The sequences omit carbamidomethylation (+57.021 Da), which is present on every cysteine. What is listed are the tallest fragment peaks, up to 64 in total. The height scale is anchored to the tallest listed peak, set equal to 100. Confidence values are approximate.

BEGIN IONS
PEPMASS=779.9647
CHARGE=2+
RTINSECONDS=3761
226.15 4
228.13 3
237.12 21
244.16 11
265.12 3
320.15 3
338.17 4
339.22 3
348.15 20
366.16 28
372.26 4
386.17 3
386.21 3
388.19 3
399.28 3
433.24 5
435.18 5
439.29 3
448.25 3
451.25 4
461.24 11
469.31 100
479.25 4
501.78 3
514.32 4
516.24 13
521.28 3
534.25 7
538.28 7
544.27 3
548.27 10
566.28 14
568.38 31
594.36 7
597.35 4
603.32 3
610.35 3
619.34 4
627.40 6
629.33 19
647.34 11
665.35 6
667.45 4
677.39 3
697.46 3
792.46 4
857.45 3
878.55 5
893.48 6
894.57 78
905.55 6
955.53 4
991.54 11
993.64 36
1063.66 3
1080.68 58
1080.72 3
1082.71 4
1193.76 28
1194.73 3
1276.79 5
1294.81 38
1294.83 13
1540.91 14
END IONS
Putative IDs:
1) TYTLSVINVVPKPK	99%
PTMs: none | Calculated mass: 1557.9130 Da | Bond coverage: 10 of 13 | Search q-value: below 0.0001 | Observed mass: 1557.915 Da
Ions assigned: 228.13 int(IN), 237.12 a2, 244.16 y2, 265.12 b2, 338.17 a3, 348.15 b3-H2O, 366.16 b3, 372.26 y3, 439.29 y8-NH3++, 451.25 a4, 461.24 b4-H2O, 469.31 y4, 479.25 b4, 538.28 a5, 548.27 b5-H2O, 566.28 b5, 568.38 y5, 647.34 b6-H2O, 665.35 b6, 667.45 y6, 894.57 y8, 991.54 b9, 993.64 y9, 1063.66 y10-NH3, 1080.68 y10, 1193.76 y11, 1276.79 y12-H2O, 1294.81 y12

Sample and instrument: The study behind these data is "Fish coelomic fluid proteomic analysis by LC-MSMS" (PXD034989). Proteins were cut into peptides with trypsin. MS instrument: timsTOF Pro.